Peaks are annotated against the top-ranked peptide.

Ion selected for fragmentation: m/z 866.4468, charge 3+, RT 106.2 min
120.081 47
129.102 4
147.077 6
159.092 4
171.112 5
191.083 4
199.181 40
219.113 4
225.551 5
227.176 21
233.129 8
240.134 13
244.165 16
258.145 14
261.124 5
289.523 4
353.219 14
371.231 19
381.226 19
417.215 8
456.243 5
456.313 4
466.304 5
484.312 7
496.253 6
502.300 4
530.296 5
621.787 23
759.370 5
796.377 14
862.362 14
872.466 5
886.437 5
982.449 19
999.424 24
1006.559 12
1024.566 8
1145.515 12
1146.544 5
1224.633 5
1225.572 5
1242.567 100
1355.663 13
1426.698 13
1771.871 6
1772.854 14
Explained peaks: 244.165: y(2), 381.226: y(3), 496.253: y(4), 796.377: y(6), 982.449: y(7), 1145.515: y(8), 1242.567: y(9), 621.787: y(9)²⁺, 1355.663: y(10), 1426.698: y(11), 1771.871: y(14), 886.437: y(14)²⁺, 227.176: b(2), 371.231: b(4), 484.312: b(5), 1024.566: b(10), 129.102: y(1)-H2O, 353.219: b(4)-H2O, 466.304: b(5)-H2O, 1006.559: b(10)-H2O, 199.181: a(2), 171.112: internal-LG, 219.113: internal-FA, 233.129: internal-PY-CO, 240.134: internal-LGS-H2O, 258.145: internal-LGS, 261.124: internal-PY, 417.215: internal-PTFA, 456.243: internal-LIND, 530.296: internal-PTFAL, 120.081: Imm-F, 159.092: Imm-W
Interpretation: ILGSLINDPTFALPYWNWDHPK
Probability: 99%
Lower-ranked matches: none close
Chemical formula: C125H177N29O32 | Calculated monoisotopic mass: 2596.3114 Da | Error: +2.7 ppm | Backbone bonds with an ion: 14 of 21 | Observed mass: 2596.319 Da

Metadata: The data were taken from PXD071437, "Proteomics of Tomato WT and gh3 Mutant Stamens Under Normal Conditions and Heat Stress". Sampled organism(s): Solanum lycopersicum. Proteomes of tomato Micro-Tom wild type and gh3 mutant stamens are compared. Stamens from 10 mm buds were sampled under normal conditions and after 5 days of heat stress. The design tests genotype and heat effects. The sample: strain: Micro-Tom; material: stamens from 10 mm floral buds. The protease used was trypsin. Mass spectrometer: Q Exactive.